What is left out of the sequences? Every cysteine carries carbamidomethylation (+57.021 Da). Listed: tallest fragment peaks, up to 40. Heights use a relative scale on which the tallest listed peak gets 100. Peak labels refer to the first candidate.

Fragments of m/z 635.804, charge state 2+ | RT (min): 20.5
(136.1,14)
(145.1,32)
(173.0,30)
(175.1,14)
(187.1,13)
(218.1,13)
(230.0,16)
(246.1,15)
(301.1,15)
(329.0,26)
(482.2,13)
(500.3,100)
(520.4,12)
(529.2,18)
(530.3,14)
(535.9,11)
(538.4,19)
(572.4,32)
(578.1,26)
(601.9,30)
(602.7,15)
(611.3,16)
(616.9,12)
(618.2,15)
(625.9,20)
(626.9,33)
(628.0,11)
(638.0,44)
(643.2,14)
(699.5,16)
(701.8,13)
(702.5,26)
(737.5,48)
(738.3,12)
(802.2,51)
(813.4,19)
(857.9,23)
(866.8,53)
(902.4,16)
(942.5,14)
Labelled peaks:
* 218.1 = y2
* 500.3 = y5
* 699.5 = y7
* 813.4 = y8
* 942.5 = y9
* 230.0 = b2
* 329.0 = b3
* 572.4 = b5
* 643.2 = b6
* 482.2 = y5-H2O
* 611.3 = y6-NH3
* 301.1 = a3
* 626.9 = precursor-H2O++
Assignment: [Carbamyl]-ADVENAQPGQAK
Posterior probability: 80%
Precursor neutral mass: 1269.593 Da

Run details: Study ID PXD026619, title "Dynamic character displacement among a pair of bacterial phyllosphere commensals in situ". Organisms in this study: Rhizobium sp. Leaf68 and Sphingomonas sp. Leaf257. The enzyme used for digestion was trypsin. MS instrument: Orbitrap Fusion | fragmentation: HCD. Fragment masses are of low resolution, good to about 0.5 m/z.